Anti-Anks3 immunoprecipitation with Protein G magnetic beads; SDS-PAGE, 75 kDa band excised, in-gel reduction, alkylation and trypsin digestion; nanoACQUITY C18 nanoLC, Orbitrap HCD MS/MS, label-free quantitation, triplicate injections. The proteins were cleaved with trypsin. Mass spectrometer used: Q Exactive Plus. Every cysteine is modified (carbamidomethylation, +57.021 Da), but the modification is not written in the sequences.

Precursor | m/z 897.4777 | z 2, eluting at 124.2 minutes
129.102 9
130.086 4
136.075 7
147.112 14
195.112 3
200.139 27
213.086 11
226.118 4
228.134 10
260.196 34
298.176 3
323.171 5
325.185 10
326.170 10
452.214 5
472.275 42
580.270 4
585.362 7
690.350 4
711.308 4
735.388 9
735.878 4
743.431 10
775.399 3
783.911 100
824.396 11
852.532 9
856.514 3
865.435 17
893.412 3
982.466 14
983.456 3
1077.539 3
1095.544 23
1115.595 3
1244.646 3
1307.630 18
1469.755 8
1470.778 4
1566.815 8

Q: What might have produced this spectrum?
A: NLPPQEQMISALPDIK
Estimated confidence: confident
Other contenders: none

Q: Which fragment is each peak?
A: 147.11 = y1 +K, 260.20 = y2 +I, 472.28 = y4 +PD, 585.36 = y5 +L, 743.43 = y7 +SA, 856.51 = y8 +I, 1115.60 = y10 +QM, 1244.65 = y11 +E, 1469.76 = y13 +PQ, 735.39 = y13²⁺, 1566.82 = y14 +P, 783.91 = y14²⁺, 228.13 = b2 +NL, 325.19 = b3 +P, 129.10 = y1-H2O, 130.09 = y1-NH3, 775.40 = y14-NH3²⁺, 200.14 = a2, 195.11 = int(PP), 213.09 = int(PD), 226.12 = int(PQ), 323.17 = int(PPQ), 326.17 = int(LPD), 452.21 = int(PPQE), 580.27 = int(PPQEQ), 711.31 = int(PPQEQM)

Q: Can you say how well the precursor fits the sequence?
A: Using the theoretical m/z of 897.4769, one obtains an error of +0.9 ppm.